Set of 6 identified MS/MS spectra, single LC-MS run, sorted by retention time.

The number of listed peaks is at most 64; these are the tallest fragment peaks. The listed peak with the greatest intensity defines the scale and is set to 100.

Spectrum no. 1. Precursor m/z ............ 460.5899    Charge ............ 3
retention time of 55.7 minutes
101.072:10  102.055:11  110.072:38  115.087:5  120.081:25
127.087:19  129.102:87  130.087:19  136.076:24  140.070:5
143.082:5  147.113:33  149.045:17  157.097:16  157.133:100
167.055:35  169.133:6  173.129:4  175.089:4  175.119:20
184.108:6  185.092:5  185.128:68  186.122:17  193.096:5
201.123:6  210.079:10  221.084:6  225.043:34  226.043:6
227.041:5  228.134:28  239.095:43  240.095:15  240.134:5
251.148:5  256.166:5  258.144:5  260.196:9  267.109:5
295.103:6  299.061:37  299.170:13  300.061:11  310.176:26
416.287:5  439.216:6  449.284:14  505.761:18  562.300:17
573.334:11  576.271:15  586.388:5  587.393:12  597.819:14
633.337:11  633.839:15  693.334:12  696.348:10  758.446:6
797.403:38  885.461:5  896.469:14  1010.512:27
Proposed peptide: LAALNVTEKEYK picked at isotope +1 - 99%
Calculated monoisotopic mass: 1377.7504 Da
Backbone bonds with an ion: 10 of 11
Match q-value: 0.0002
Measured neutral mass: 1378.748 Da (M+1 peak)
Stretches of unproven order: E8-K9
Assigned peaks: 102.06 [immonium E] | 129.10 [y1-H2O] | 130.09 [y1-NH3] | 136.08 [immonium Y] | 147.11 [y1] | 157.13 [a2] | 185.13 [b2] | 256.17 [b3] | 299.17 [int. ALN] | 310.18 [y2] | 439.22 [y3] | 505.76 [y8 2+] | 562.30 [y9 2+] | 597.82 [y10 2+] | 633.34 [y11 2+] | 633.84 [y11 2+ M+1] | 696.35 [y5] | 797.40 [y6] | 896.47 [y7] | 1010.51 [y8]

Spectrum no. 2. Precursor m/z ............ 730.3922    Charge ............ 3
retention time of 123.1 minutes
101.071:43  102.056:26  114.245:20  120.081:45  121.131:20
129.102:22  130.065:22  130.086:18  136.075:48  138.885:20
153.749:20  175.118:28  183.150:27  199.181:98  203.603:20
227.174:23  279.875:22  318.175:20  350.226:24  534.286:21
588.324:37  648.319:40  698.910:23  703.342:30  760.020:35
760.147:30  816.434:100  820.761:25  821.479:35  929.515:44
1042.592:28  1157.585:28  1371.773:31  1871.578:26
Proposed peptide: LLQNC(+57.02)WSELLILDHIYR picked at isotope +3 - 85%; alternatively none of these - 15%
Calculated monoisotopic mass: 2185.1354 Da
Backbone bonds with an ion: 8 of 16
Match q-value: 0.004
Measured neutral mass: 2188.155 Da (M+3 peak)
Stretches of unproven order: Q3-W6, S7-L9, H14-Y16
Assigned peaks: 101.07 [immonium Q] | 102.06 [immonium E] | 136.08 [immonium Y] | 175.12 [y1] | 199.18 [a2] | 227.17 [b2] | 588.32 [y4] | 703.34 [y5] | 816.43 [y6] | 929.52 [y7] | 1042.59 [y8] | 1371.77 [y11]

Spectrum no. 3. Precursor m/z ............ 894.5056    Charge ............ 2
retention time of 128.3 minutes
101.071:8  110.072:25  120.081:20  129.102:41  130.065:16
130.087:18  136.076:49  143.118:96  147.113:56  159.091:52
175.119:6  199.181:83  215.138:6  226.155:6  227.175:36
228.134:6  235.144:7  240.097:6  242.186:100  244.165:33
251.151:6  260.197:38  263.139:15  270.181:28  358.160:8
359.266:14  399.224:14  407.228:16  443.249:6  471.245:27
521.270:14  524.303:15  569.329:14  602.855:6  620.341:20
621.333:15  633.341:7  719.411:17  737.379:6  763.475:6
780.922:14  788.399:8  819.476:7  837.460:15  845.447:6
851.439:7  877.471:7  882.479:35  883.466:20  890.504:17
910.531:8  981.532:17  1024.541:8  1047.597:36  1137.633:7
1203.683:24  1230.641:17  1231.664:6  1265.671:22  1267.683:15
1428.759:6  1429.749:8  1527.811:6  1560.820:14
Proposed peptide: IIEDLGVHFLQYVLK picked at isotope +1 - 99%
Calculated monoisotopic mass: 1786.0029 Da
Backbone bonds with an ion: 12 of 14
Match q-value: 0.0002
Measured neutral mass: 1786.997 Da (M+1 peak)
Stretches of unproven order: E3-D4, G6-V7
Assigned peaks: 101.07 [immonium Q] | 110.07 [immonium H] | 120.08 [immonium F] | 129.10 [y1-H2O] | 130.09 [y1-NH3] | 136.08 [immonium Y] | 147.11 [y1] | 199.18 [a2] | 227.18 [b2] | 235.14 [int. YV-CO] | 242.19 [y2-H2O] | 260.20 [y2] | 263.14 [int. YV] | 270.18 [int. LGV] | 358.16 [int. IED] | 359.27 [y3] | 443.25 [a4] | 471.25 [b4] | 524.30 [y8 2+] | 569.33 [b10 2+] | 633.34 [b11 2+] | 763.48 [y6] | 780.92 [y13 2+] | 837.46 [y14 2+] | 877.47 [b8] | 910.53 [y7] | 1024.54 [b9] | 1047.60 [y8] | 1137.63 [b10] | 1203.68 [y10] | 1265.67 [b11] | 1428.76 [b12] | 1527.81 [b13] | 1560.82 [y13]

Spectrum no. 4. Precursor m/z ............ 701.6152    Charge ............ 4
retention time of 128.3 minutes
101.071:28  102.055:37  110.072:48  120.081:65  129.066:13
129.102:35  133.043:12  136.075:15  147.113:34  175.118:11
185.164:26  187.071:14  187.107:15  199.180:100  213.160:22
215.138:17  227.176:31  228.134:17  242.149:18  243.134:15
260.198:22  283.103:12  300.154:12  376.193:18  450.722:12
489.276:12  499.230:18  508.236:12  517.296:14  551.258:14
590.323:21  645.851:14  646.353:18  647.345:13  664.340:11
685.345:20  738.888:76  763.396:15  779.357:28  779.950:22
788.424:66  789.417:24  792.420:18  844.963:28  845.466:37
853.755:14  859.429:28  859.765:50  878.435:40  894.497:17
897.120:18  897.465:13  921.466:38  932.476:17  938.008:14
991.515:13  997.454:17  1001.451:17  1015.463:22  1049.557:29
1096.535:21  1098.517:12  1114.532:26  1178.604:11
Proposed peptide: LLC(+57.02)EHQFSVIVGELQKEFQEQLK picked at isotope +1 - 99%
Calculated monoisotopic mass: 2801.4422 Da
Backbone bonds with an ion: 14 of 22
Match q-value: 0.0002
Measured neutral mass: 2802.432 Da (M+1 peak)
Stretches of unproven order: C3-F7, G12-E13, L14-Q15, F18-Q19, E20-Q21
Assigned peaks: 101.07 [immonium Q] | 102.06 [immonium E] | 110.07 [immonium H] | 120.08 [immonium F] | 129.10 [y1-H2O] | 133.04 [immonium C(cam)] | 147.11 [y1] | 185.16 [int. VI-CO] | 187.07 [int. GE] | 187.11 [int. SV] | 199.18 [a2] | 213.16 [int. VI] | 215.14 [int. EL-CO] | 227.18 [b2] | 242.15 [int. LQ] | 243.13 [int. EL] | 260.20 [y2] | 300.15 [int. GEL] | 499.23 [b8-H2O 2+] | 508.24 [b8 2+] | 517.30 [y4] | 645.85 [y10 2+] | 646.35 [y10 2+ M+1] | 738.89 [y12 2+] | 788.42 [y13 2+] | 792.42 [y6] | 844.96 [y14 2+] | 845.47 [y14 2+ M+1] | 859.43 [y21 3+] | 859.77 [y21 3+ M+1] | 894.50 [y15 2+] | 897.12 [y22 3+] | 921.47 [y7] | 938.01 [y16 2+] | 997.45 [b8-H2O] | 1015.46 [b8] | 1049.56 [y8] | 1096.54 [b9-H2O] | 1114.53 [b9]

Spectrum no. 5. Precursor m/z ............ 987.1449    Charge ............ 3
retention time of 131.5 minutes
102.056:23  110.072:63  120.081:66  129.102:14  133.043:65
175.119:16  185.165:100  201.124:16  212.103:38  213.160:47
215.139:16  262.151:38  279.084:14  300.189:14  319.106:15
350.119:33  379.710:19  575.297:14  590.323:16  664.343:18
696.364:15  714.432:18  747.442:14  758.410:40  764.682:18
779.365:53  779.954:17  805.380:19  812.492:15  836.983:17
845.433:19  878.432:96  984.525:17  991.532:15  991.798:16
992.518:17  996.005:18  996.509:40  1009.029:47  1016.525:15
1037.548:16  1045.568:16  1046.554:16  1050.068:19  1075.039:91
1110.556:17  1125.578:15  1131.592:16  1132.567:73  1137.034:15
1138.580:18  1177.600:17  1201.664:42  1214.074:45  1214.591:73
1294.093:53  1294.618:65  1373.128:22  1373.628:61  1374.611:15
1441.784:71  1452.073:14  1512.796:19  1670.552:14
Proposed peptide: LVSAC(+57.02)YDGTAQVWDALREEPLFNFR picked at isotope +2 - 90%
Calculated monoisotopic mass: 2956.4178 Da
Backbone bonds with an ion: 10 of 24
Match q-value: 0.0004
Measured neutral mass: 2958.413 Da (M+2 peak)
Stretches of unproven order: L1-V2, A10-D14, A15-F24
Assigned peaks: 102.06 [immonium E] | 120.08 [immonium F] | 133.04 [immonium C(cam)] | 175.12 [y1] | 185.17 [a2] | 213.16 [b2] | 300.19 [b3] | 319.11 [int. SAC(+57.02)] | 696.36 [y11 2+] | 996.01 [y16 2+] | 996.51 [y16 2+ M+1] | 1037.55 [y17-H2O 2+] | 1046.55 [y17 2+] | 1075.04 [y18 2+] | 1132.57 [y19 2+] | 1214.07 [y20 2+] | 1294.09 [y21 2+] | 1373.13 [y23 2+] | 1373.63 [y23 2+ M+1]

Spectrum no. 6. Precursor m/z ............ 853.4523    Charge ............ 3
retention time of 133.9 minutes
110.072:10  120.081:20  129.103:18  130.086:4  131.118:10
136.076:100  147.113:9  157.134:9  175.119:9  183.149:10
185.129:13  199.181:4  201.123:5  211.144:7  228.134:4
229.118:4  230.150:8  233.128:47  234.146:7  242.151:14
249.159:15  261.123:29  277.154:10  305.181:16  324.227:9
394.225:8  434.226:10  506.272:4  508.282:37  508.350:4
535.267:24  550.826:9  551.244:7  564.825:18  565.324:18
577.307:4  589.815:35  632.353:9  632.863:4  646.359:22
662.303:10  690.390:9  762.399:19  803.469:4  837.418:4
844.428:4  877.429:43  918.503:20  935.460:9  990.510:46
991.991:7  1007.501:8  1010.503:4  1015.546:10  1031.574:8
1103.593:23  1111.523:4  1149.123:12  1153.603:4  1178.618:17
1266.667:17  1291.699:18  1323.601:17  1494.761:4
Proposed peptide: YPPASIHALLDIYLLDNITEASK picked at isotope +1 - 99%
Calculated monoisotopic mass: 2556.3476 Da
Backbone bonds with an ion: 14 of 22
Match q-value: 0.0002
Measured neutral mass: 2557.335 Da (M+1 peak)
Stretches of unproven order: Y1-P2, P3-A8, N17-I18
Assigned peaks: 110.07 [immonium H] | 129.10 [y1-H2O] | 130.09 [y1-NH3] | 136.08 [immonium Y] | 147.11 [y1] | 157.13 [int. AL-CO] | 185.13 [int. AL] | 201.12 [int. SI] | 228.13 [int. NI] | 229.12 [int. LD] | 233.13 [a2] | 234.15 [y2] | 249.16 [int. IY-CO] | 261.12 [b2] | 277.15 [int. IY] | 305.18 [y3] | 434.23 [y4] | 506.27 [int. PASIH] | 535.27 [y5] | 577.31 [int. PASIHA] | 589.82 [b11 2+] | 646.36 [b12 2+] | 762.40 [y7] | 837.42 [b8] | 877.43 [y8] | 990.51 [y9] | 1103.59 [y10] | 1149.12 [y21 2+] | 1153.60 [b21-H2O 2+] | 1178.62 [b11] | 1266.67 [y11] | 1291.70 [b12] | 1494.76 [y13]

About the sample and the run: The sample comes from Mus musculus. Sample conditions: strain: E14 embryonic stem cells; material: nuclear extract; genotype: endogenous N-terminal FLAG-HA-tagged Kat6b; treatment: FLAG affinity purification, bait KAT6B; extract: anti-FLAG pull-down eluate, in-gel trypsin digest. Proteins were proteolysed with trypsin. Spectra from Orbitrap Fusion Lumos, fragmentation method HCD.